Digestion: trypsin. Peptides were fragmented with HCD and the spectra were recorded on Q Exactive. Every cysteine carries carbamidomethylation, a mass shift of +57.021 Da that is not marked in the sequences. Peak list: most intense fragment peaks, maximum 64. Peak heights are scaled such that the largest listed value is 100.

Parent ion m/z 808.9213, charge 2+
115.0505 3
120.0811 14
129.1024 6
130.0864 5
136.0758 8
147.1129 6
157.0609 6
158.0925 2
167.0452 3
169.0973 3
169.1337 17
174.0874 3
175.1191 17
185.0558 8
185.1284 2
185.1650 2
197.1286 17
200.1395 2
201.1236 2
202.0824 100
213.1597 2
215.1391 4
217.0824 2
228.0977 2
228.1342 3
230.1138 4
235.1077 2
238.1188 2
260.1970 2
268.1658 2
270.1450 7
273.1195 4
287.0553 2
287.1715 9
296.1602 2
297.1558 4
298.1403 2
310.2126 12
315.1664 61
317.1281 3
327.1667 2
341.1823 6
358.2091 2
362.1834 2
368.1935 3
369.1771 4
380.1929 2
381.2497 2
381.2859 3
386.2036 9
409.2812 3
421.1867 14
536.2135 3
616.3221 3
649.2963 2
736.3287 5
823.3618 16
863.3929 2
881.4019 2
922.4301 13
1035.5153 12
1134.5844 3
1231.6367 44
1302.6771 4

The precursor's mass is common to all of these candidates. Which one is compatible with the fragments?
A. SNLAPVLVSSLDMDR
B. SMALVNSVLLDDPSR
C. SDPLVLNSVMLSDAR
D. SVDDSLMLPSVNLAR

SNLAPVLVSSLDMDR (A). The matched b and y ions number 15 for A, 2 for B, 1 for C and 1 for D.

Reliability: 0.99
Ions assigned: 158.0925 [y1-NH3], 169.0973 [int AP], 169.1337 [int PV-CO], 174.0874 [a2], 175.1191 [y1], 185.0558 [b2-NH3], 185.1284 [int LA], 185.1650 [int VL-CO], 197.1286 [int PV], 200.1395 [int NL-CO], 201.1236 [int SL], 202.0824 [b2], 213.1597 [int VL], 228.1342 [int NL], 268.1658 [int APV], 273.1195 [y2-NH3], 287.1715 [a3], 297.1558 [b3-H2O], 298.1403 [b3-NH3], 310.2126 [int PVL], 315.1664 [b3], 358.2091 [a4], 368.1935 [b4-H2O], 369.1771 [b4-NH3], 381.2497 [int LAPV], 386.2036 [b4], 409.2812 [int PVLV], 421.1867 [y3], 536.2135 [y4], 616.3221 [y11++], 649.2963 [y5], 736.3287 [y6], 823.3618 [y7], 922.4301 [y8], 1035.5153 [y9], 1134.5844 [y10], 1231.6367 [y11], 1302.6771 [y12]